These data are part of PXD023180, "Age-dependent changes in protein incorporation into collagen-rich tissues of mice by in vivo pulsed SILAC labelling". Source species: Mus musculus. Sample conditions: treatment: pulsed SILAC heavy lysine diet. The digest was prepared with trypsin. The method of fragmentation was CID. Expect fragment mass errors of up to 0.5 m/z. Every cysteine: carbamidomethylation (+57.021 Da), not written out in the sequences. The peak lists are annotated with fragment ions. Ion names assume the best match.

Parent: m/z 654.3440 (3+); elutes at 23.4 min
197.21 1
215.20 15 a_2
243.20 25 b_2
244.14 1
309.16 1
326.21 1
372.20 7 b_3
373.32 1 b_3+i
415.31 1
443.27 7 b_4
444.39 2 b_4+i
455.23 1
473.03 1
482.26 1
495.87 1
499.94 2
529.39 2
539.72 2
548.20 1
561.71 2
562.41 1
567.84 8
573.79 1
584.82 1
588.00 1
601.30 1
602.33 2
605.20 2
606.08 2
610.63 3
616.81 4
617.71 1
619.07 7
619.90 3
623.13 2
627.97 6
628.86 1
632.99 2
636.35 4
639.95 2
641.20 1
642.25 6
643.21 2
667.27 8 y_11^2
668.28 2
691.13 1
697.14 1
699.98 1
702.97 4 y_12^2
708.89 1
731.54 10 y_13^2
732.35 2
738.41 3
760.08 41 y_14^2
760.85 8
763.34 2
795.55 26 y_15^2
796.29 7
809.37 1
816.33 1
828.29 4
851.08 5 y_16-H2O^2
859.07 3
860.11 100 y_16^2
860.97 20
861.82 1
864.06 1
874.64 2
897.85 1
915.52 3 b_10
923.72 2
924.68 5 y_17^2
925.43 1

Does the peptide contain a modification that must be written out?
No modification to report.

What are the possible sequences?
LEEAGGATSVQIEMNKKR
Conf.: 99%
Other candidates: n/a

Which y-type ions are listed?
y11, y12, y13, y14, y15, y16 and y17.